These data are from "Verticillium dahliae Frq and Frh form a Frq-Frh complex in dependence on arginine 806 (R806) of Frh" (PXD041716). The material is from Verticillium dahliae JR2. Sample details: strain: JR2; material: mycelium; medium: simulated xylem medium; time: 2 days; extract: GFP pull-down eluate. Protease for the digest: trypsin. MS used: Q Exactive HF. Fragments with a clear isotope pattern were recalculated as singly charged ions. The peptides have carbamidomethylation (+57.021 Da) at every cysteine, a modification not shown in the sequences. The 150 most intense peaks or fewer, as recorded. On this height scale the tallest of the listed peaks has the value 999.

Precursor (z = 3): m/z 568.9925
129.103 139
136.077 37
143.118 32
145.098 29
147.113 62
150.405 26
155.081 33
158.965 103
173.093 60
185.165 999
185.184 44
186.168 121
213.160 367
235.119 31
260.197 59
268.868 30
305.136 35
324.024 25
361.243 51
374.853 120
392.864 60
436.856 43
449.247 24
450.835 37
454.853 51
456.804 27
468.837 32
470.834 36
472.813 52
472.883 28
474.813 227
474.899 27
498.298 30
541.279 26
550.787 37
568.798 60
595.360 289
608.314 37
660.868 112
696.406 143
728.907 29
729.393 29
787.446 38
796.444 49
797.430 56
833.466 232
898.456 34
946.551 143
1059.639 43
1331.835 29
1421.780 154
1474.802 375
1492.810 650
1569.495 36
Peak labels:
- y1 +K, 147.113
- y2 +L, 260.197
- y3 +T, 361.243
- y5 +PH, 595.360
- y6 +T, 696.406
- y7 +H, 833.466
- y8 +L, 946.551
- y9 +L, 1059.639
- y12++ +SSS, 660.868
- y13 +T, 1421.780
- y14 +A, 1492.810
- y15++ +V, 796.444
- b2 +IV, 213.160
- y1-H2O, 129.103
- y14-H2O, 1474.802
- y15-H2O++, 787.446
- a2, 185.165
- int(AT-CO), 145.098
- int(AT-H2O), 155.081
- int(AT), 173.093
- int(PH), 235.119
- a2 isotope, 186.168
Candidate: IVATSSSLLHTPHTLK, 0.99
Modified residues: none
Elemental formula: C76H129N21O23
Calculated mass: 1703.9570 Da
Cleavages seen: 12 of 15
Taxon: Verticillium dahliae
Precursor neutral mass: 1703.956 Da
Peptide ends: one end was not made by the enzyme